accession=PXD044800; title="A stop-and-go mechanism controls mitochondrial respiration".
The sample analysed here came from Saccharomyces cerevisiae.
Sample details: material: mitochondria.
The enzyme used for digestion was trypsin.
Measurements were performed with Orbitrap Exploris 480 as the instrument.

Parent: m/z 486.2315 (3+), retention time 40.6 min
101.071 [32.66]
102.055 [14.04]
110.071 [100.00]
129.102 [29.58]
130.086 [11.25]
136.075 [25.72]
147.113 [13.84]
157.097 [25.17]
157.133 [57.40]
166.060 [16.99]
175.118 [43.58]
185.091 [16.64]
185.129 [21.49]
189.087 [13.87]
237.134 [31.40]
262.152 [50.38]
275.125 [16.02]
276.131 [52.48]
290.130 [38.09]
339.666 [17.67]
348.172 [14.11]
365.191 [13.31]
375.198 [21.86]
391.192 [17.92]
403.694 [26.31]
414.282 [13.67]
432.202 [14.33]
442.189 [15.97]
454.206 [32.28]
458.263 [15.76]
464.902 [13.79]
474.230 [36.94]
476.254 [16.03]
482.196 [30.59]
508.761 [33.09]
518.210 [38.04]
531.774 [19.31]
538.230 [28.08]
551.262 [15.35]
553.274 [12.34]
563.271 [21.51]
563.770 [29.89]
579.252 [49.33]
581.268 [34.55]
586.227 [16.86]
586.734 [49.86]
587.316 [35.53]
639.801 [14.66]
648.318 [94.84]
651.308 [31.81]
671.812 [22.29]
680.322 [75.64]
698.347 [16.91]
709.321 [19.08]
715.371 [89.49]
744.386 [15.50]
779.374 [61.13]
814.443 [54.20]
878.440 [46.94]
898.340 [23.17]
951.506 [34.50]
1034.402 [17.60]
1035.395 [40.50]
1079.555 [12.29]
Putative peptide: PSEQHVQIM[+15.9949]ESR, confident, 99%
Modified residues: oxidation on M9
Molecular formula: C59H97N19O22S
Precursor error: -3.4 ppm
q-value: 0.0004
Protein: Large ribosomal subunit protein mL58 (MRPL20, P22354)
Measured neutral mass: 1455.673 Da
Stretches of unproven order: E3-Q4
Peak annotations: imm. Q = 101.07, imm. E = 102.06, imm. H = 110.07, a2 = 157.10, y1 = 175.12, b2 = 185.09, y2 = 262.15, b5++ = 290.13, b6++ = 339.67, internal-QHV = 365.19, y3 = 391.19, b7++ = 403.69, b4 = 442.19, precursor-CH4SO+++ = 464.90, y4-CH4SO = 474.23, internal-SEQH = 482.20, y4 = 538.23, y9-H2O++ = 563.27, y9-NH3++ = 563.77, b5 = 579.25, y5-CH4SO = 587.32, y11-CH4SO++ = 648.32, y5 = 651.31, y11-NH3++ = 671.81, y11++ = 680.32, y6-CH4SO = 715.37, y6 = 779.37, y7-CH4SO = 814.44, y7 = 878.44, y8-CH4SO = 951.51, y9-CH4SO = 1079.56